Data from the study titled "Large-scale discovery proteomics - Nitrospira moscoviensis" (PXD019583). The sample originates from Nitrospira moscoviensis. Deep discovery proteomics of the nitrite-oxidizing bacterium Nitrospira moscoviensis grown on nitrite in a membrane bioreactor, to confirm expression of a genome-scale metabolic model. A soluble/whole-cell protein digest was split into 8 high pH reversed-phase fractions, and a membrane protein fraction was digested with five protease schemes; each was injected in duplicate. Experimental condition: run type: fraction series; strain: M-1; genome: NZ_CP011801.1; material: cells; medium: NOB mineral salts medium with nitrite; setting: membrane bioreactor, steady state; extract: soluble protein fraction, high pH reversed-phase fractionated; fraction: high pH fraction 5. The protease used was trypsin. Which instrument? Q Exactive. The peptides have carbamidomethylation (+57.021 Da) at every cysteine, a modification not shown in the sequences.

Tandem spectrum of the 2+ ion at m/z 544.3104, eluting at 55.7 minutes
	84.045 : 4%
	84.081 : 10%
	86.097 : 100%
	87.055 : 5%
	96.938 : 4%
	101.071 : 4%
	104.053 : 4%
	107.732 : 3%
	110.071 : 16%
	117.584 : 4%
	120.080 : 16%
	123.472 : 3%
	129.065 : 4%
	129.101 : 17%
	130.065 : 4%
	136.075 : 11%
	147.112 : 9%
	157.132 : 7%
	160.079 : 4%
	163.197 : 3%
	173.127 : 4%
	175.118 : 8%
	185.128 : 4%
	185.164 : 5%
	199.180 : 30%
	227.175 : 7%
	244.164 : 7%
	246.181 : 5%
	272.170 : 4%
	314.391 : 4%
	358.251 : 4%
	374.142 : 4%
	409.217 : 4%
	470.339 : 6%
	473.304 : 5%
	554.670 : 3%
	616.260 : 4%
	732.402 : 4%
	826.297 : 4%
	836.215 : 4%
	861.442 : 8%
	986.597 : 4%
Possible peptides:
1. ILEMQNLVK, 0.99
Modified residues: none | Calculated mass: 1086.6107 Da | Precursor error: -4.1 ppm | Bond coverage: 5 of 8 | Organism: Nitrospira moscoviensis | Order taken from the database: M4-Q5, N6-L7
Ion assignments: 147.112 = y1, 246.181 = y2, 473.304 = y4, 732.402 = y6, 861.442 = y7, 227.175 = b2, 129.101 = y1-H2O, 199.180 = a2, 84.045 = imm E-H2O, 84.081 = imm K-NH3, 86.097 = imm L/I, 87.055 = imm N, 101.071 = imm Q, 104.053 = imm M